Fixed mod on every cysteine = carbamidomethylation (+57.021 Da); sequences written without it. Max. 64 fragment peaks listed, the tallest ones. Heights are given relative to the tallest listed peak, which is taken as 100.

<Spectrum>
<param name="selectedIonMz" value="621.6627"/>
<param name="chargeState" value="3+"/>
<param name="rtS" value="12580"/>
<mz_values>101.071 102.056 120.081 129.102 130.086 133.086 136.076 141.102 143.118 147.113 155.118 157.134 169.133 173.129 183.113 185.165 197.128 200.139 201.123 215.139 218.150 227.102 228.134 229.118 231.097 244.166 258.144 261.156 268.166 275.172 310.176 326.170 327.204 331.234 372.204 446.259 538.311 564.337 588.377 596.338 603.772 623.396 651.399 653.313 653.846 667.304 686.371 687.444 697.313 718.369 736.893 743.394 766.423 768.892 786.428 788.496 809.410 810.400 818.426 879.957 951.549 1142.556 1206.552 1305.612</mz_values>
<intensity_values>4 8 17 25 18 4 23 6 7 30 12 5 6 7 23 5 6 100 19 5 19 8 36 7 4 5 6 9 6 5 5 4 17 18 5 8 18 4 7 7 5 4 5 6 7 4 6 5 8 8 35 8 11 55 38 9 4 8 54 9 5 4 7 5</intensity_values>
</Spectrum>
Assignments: 102.056 (Imm-E) | 129.102 (y1-H2O) | 130.086 (y1-NH3) | 147.113 (y1) | 200.139 (a2) | 201.123 (y2-NH3) | 218.150 (y2) | 228.134 (b2) | 229.118 (int. DL) | 231.097 (int. TE) | 310.176 (b3-NH3) | 327.204 (b3) | 331.234 (y3) | 446.259 (y4) | 564.337 (y10-CH4SO++) | 596.338 (y10++) | 653.846 (y11++) | 686.371 (y12-CH4SO++) | 718.369 (y12++) | 736.893 (y13-CH4SO++) | 768.892 (y13++) | 786.428 (y14-CH4SO++) | 818.426 (y14++)
ID: NLVTEDVM(ox)RMLVDLAK
Certainty: uncertain
Other candidates: NLVTEDVMRM(ox)LVDLAK (uncertain)
The peaks do not settle the modification site.
Organism: Homo sapiens

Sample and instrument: Derived from Homo sapiens. The sample: material: colorectal tissue, microdissected cells (FFPE); clinical group: cancer. Enzyme used for proteolysis: trypsin. Dissociation method: HCD.